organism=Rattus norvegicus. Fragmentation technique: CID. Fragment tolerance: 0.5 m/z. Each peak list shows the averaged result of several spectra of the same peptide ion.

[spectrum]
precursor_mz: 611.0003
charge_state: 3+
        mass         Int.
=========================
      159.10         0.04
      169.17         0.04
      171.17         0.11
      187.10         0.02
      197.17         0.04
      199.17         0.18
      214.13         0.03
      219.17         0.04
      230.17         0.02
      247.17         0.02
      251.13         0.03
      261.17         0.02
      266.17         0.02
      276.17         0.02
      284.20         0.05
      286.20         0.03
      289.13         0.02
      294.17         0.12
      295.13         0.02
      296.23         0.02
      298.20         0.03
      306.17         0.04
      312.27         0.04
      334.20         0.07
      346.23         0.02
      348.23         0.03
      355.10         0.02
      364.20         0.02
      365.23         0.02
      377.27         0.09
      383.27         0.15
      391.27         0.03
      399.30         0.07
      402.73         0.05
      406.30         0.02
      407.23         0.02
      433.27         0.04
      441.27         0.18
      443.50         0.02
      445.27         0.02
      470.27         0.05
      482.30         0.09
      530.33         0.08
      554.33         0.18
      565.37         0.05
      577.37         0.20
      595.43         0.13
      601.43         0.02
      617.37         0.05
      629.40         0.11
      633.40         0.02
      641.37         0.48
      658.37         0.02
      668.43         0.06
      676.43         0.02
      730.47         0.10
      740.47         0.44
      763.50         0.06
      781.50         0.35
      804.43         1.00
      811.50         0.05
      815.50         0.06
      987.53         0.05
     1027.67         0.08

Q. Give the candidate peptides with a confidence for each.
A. VVLSPVWFVYSLFM[Oxidation]K [0.99]

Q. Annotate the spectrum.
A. 159.10 = imm W, 171.17 = a2, 199.17 = b2, 276.17 = y2-H2O, 284.20 = a3, 294.17 = y2, 312.27 = b3, 391.27 = b7^2, 399.30 = b4, 402.73 = y6^2, 441.27 = y3, 554.33 = y4, 577.37 = b6-H2O, 595.43 = b6, 641.37 = y5, 668.43 = y10^2, 763.50 = b7-H2O, 781.50 = b7, 804.43 = y6, 1027.67 = b9

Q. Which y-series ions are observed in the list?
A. y2, y3, y4, y5, y6 and y10.

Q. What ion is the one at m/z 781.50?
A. m/z 781.50 is due to b7, that is, the first 7 residues (VVLSPVW), charge 1+.